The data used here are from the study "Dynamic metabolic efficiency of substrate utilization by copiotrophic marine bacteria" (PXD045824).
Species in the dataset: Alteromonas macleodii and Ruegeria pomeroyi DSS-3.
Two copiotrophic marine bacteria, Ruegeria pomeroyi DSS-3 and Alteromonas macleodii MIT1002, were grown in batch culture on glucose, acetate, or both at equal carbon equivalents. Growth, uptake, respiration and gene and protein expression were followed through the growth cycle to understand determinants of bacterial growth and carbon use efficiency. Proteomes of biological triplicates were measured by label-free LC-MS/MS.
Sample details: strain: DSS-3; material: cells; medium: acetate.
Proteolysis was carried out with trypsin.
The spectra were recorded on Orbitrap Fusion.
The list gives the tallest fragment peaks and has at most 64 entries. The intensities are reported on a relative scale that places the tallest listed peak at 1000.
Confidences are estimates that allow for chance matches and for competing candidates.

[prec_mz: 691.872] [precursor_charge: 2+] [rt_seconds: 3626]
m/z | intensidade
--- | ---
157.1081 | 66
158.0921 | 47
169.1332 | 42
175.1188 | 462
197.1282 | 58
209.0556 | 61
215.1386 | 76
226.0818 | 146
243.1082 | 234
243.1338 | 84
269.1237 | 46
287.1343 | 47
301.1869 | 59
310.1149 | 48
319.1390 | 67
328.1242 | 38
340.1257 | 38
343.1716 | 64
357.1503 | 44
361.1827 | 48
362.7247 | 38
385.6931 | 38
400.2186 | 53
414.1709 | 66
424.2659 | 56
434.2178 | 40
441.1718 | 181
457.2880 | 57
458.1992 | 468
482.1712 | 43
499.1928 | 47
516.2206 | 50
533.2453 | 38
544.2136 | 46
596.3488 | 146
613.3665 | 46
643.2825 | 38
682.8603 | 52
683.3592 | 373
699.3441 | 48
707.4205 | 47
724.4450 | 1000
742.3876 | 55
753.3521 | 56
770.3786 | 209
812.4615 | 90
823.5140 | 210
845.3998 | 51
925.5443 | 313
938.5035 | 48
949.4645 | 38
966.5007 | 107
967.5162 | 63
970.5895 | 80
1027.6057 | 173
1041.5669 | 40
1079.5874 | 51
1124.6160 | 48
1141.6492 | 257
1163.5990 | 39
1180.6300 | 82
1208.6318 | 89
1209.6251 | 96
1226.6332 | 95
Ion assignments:
y1+	175.1188
y5+	613.3665
y8+	812.4615
y9+	925.5443
y12+	1226.6332
b3+	343.1716
b4+	458.1992
b7+	699.3441
b8+	770.3786
b8++	385.6931
b9++	434.2178
b10+	966.5007
b11+	1079.5874
b12+	1208.6318
y1-H2O+	157.1081
y1-NH3+	158.0921
y2-NH3+	287.1343
y3-NH3+	400.2186
b4-NH3+	441.1718
b8-NH3+	753.3521
b10-NH3+	949.4645
a8+	742.3876
a10+	938.5035
a12+	1180.6300
parent-H2O++	682.8603
parent-NH3++	683.3592
int(PV-CO)	169.1332
int(PV)	197.1282
int(LE-CO)	215.1386
int(LE)	243.1338
b12+ 13C	1209.6251
Peptide matches:
* RGEDIGAAPVLER | secure, 99%
PTMs: none | Elemental formula: C58H99N19O20 | Calculated monoisotopic mass: 1381.7314 Da | Bonds covered: 10 of 12 | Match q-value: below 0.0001 | Taxon: Ruegeria pomeroyi | Observed mass: 1381.729 Da | Order taken from the database: G2-E3, G6-A7